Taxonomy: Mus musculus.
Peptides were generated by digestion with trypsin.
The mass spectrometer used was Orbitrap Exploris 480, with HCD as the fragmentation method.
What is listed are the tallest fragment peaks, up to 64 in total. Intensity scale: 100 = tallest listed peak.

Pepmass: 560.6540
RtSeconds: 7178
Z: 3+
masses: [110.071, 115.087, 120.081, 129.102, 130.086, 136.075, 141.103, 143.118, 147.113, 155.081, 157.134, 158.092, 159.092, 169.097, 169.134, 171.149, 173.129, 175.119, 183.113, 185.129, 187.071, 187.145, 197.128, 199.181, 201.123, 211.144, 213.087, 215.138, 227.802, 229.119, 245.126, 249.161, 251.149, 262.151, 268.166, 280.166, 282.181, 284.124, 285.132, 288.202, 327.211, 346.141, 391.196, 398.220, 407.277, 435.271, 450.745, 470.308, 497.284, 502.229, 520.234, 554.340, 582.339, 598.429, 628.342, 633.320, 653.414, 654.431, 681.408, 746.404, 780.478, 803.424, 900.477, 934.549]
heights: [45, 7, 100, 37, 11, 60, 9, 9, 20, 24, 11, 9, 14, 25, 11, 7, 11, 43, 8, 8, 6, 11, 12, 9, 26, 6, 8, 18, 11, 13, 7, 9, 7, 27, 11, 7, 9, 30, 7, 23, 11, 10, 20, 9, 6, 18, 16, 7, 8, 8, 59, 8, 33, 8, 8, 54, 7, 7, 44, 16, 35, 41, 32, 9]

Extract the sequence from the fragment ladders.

Precursor (3+) at m/z 560.6540: neutral mass 1678.940 Da.

In the y series, reading runs from the C-terminus and begins at water plus a proton (19.018):
y1 175.119: +156.101 = R
y2 262.151: +87.032 = S
y3 391.196: +129.045 = E
y4 520.234: +129.038 = E
y5 633.320: +113.086 = L/I
y6 746.404: +113.084 = L/I
y7 803.424: +57.020 = G
y8 900.477: +97.053 = P
Gap between the last y ion and the whole peptide (MH+): 779.47 = a gap that this step does not resolve

b series, read from the N-terminus, starting from a proton (1.007):
b2 185.129: +184.122 = a mass that would fit A + L/I
b4 435.271: +250.142 = a mass that would fit H + L/I
b5 582.339: +147.068 = F
b6 681.408: +99.069 = V
b7 780.478: +99.070 = V
b9 934.549: +154.071 = a mass that would fit G + P

Together the steps give {184.122}{250.142}FVVPGLLEESR, with each open stretch written as its mass. Any L could be I.

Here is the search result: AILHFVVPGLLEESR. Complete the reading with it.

Gap 184.122 -> AI (184.121)
Gap 250.142 -> LH (250.143)
Calculated mass 1678.941 Da; observed 1678.940 Da.

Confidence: firm, 99%
Assigned peaks: 110.071 -> Imm-H; 120.081 -> Imm-F; 155.081 -> internal PG; 157.134 -> a2; 158.092 -> y1-NH3; 169.134 -> internal VP-CO; 175.119 -> y1; 185.129 -> b2; 197.128 -> internal VP; 245.126 -> y2-NH3; 251.149 -> internal LH; 262.151 -> y2; 268.166 -> internal PGL; 285.132 -> internal HF; 391.196 -> y3; 398.220 -> internal LHF; 407.277 -> a4; 435.271 -> b4; 450.745 -> y8(2+); 497.284 -> internal LHFV; 502.229 -> y4-H2O; 520.234 -> y4; 554.340 -> a5; 582.339 -> b5; 633.320 -> y5; 653.414 -> a6; 681.408 -> b6; 746.404 -> y6; 780.478 -> b7; 803.424 -> y7; 900.477 -> y8; 934.549 -> b9